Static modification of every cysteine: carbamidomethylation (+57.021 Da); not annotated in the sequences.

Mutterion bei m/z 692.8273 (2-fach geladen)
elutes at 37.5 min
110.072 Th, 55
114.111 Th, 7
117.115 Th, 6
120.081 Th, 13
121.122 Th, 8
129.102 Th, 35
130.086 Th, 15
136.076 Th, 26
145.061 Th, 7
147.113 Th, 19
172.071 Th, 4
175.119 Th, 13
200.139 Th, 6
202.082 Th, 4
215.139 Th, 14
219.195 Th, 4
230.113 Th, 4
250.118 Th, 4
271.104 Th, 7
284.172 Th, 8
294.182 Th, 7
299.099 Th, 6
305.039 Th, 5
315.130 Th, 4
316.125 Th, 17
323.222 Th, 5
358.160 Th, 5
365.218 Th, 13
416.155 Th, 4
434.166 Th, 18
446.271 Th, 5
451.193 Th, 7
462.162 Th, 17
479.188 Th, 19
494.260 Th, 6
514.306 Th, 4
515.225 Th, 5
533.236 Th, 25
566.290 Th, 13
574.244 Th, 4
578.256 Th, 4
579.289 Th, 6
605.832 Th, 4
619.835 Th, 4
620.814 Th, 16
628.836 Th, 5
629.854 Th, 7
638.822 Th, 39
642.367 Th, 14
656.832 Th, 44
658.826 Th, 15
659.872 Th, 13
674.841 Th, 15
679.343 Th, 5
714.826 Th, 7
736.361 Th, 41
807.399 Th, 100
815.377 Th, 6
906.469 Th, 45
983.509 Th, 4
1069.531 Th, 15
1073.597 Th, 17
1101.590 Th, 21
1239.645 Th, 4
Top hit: SGGNYVAGGQEAFK
P(correct): 0.99
Molecular formula: C60H89N17O21
Error: -1.3 ppm
Share of listed intensity explained: 48%
Backbone bonds with an ion: 11 of 13
Source protein: Doublecortin domain-containing protein 2 (DCDC2, Q9UHG0)
Precursor neutral mass: 1383.640 Da
Fragment matches: 147.113 -> y1 | 294.182 -> y2 | 365.218 -> y3 | 494.260 -> y4 | 679.343 -> y6 | 736.361 -> y7 | 807.399 -> y8 | 906.469 -> y9 | 1069.531 -> y10 | 145.061 -> b2 | 202.082 -> b3 | 316.125 -> b4 | 479.188 -> b5 | 578.256 -> b6 | 129.102 -> y1-H2O | 130.086 -> y1-NH3 | 299.099 -> b4-NH3 | 462.162 -> b5-NH3 | 451.193 -> a5 | 172.071 -> internal-GN | 315.130 -> internal-GQE | 120.081 -> imm F | 136.076 -> imm Y

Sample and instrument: Taxonomy: Homo sapiens. The sample: material: kidney tissue; method: LC-MS/MS, Q Exactive HF. Precursor fragmentation: HCD.